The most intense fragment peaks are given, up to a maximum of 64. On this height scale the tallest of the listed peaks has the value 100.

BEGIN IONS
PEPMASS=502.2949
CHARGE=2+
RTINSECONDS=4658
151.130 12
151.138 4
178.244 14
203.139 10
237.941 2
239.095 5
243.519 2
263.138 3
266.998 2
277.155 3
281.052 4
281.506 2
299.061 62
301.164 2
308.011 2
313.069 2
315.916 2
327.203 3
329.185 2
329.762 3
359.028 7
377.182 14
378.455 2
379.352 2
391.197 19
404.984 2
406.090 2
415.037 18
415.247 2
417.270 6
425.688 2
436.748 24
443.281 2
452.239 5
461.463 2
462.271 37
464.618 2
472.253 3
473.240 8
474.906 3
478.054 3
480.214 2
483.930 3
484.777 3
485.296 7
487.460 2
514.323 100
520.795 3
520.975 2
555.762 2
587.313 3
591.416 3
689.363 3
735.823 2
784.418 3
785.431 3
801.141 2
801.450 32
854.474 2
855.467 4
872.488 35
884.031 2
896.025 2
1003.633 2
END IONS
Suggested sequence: YVNLPTIAL (99%)
Mods: none
Elemental formula: C48H78N10O13
Theoretical neutral mass: 1002.5750 Da
Mass error: +0.3 ppm
Share of listed intensity explained: 42%
Cleavages seen: 6 of 8
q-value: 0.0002
Order taken from the database: Y1-V2, T6-I7
Ion assignments: y5 (514.32); b8 (872.49); b7 (801.45); b3 (377.18); y2 (203.14); b4-NH3 (473.24); y4 (417.27); b8-NH3 (855.47); internal-VNL (327.20); b4-H2O (472.25); b7-NH3 (784.42); b5 (587.31); b2 (263.14); b8-H2O (854.47)

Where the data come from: Sample: Homo sapiens. Immunopeptidome study searching for HLA class I ligands derived from upstream open reading frames (uORFs) in malignant and benign tissues to find tumor-associated antigens. This deposit holds only benign CD34-enriched hematopoietic progenitor cells from five donors, each measured in 3 to 5 technical replicate injections. Experimental condition: material: CD34-enriched hematopoietic progenitor cells from mobilized blood; clinical group: benign (no hematological malignancy); extract: HLA class I peptides (W6/32 immunoaffinity); method: nano-LC-MS/MS, Orbitrap Fusion Lumos, CID, positive. The workflow contained no protease digestion step. Fragmentation by CID.